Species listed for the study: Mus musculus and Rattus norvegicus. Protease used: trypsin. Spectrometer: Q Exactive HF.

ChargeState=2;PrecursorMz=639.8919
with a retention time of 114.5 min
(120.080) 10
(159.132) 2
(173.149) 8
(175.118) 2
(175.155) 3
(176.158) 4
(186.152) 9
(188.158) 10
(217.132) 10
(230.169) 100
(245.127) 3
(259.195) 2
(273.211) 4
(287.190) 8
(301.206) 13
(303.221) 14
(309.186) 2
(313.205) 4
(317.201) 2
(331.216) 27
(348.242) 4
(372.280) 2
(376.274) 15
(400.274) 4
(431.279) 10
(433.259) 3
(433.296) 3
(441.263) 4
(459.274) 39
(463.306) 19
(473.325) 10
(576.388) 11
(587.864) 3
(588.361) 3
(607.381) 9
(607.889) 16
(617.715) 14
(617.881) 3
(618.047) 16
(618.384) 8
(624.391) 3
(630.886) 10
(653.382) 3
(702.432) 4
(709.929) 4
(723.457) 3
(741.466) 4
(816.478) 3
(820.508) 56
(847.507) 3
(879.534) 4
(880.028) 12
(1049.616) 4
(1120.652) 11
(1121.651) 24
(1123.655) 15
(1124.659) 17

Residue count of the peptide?
Peptide length = 7 residues.

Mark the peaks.
230.169 [cleaved tag]; 820.508 [y5]; 459.274 [b2]; 331.216 [b1]; 463.306 [y2]; 376.274 [y1]; 303.221 [a1]; 576.388 [y3]; 630.886 [prec-H2O(2+)]; 120.080 [imm(F)]; 431.279 [a2]; 441.263 [b2-H2O]; 816.478 [b5]; 723.457 [y4]

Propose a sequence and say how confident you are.
(+229.16)-TQPFISK(+229.16)
Reliability: 99%